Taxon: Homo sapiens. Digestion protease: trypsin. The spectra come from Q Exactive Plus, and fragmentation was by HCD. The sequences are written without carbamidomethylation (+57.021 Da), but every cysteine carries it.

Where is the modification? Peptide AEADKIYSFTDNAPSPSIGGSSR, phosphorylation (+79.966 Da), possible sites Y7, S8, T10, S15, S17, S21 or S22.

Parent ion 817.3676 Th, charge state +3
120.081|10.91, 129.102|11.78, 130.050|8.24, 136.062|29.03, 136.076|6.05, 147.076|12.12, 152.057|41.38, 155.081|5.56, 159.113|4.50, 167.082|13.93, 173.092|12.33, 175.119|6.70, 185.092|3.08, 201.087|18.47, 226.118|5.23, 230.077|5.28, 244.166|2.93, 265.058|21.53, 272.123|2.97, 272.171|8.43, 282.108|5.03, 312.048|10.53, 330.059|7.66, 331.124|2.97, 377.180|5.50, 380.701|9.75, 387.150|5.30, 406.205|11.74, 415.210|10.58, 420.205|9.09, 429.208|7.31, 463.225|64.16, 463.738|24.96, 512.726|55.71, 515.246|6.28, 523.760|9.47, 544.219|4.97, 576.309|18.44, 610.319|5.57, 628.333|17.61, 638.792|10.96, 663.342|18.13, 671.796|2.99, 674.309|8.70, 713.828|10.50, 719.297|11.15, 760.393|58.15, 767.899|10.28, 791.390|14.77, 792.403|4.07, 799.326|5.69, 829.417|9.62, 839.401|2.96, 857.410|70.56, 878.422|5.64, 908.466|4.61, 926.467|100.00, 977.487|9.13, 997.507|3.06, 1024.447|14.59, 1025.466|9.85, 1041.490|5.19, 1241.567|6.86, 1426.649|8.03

S15 is the site: AEADKIYSFTDNAPS[+79.9663]PSIGGSSR. y8^2 at 380.701, y7 at 663.342 and y8 at 760.393 can be explained by S15 but not by S17. The ions y10^2 at 512.726, b13^2 at 713.828 and y10 at 1024.447 fit S15 and not T10. When tested against y5 at 463.225, y6 at 576.309 and y8 at 760.393, the placement at S15 holds and the placement at S21 does not.

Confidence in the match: near certain
Fragment assignments: 120.08 is imm(F); 136.08 is imm(Y); 167.08 is internal PS-H2O; 173.09 is a2; 175.12 is y1; 185.09 is internal PS; 201.09 is b2; 230.08 is internal DN; 265.06 is internal PS[+79.9663]; 272.12 is b3; 331.12 is internal TDN; 380.70 is y8^2; 387.15 is b4; 406.21 is y4; 415.21 is y9-H3PO4^2; 463.23 is y5; 463.74 is y10-H3PO4^2; 512.73 is y10^2; 515.25 is b5; 576.31 is y6; 610.32 is b6-H2O; 628.33 is b6; 663.34 is y7; 713.83 is b13^2; 760.39 is y8; 791.39 is b7; 829.42 is y9-H3PO4; 878.42 is b8; 926.47 is y10-H3PO4; 997.51 is y11-H3PO4; 1024.45 is y10; 1241.57 is b11; 1426.65 is b13